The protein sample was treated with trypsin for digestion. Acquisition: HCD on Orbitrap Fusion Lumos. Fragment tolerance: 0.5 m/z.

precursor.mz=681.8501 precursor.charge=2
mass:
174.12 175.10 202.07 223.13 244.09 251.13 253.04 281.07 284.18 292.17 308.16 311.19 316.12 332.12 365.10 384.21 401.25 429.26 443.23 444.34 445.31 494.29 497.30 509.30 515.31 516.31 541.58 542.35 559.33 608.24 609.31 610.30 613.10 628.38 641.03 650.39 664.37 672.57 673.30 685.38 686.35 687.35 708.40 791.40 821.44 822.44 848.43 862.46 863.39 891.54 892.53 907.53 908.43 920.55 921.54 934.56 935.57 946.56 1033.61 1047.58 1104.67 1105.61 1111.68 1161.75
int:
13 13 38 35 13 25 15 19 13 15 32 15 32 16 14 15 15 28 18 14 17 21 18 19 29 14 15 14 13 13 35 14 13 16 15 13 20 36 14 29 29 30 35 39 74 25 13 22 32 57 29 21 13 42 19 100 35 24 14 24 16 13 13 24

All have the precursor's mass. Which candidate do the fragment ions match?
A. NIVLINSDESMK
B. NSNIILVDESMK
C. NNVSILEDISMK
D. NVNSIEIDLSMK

NSNIILVDESMK, candidate B. Counting the matched b and y ions gives 3 for A, 12 for B, 2 for C and 1 for D.

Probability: 99%
Labelled peaks: y8 = 934.56, y7 = 821.44, b2 = 202.07, parent-H2O++ = 672.57, y8 iso1 = 935.57, y5 = 609.31, y6 = 708.40, b3 = 316.12, b4 = 429.26, y7 iso1 = 822.44, y9 = 1047.58, y10 = 1161.75, y4 = 494.29, a4 = 401.25, y3 = 365.10, y5 iso1 = 610.30, b5 = 542.35, a2 = 174.12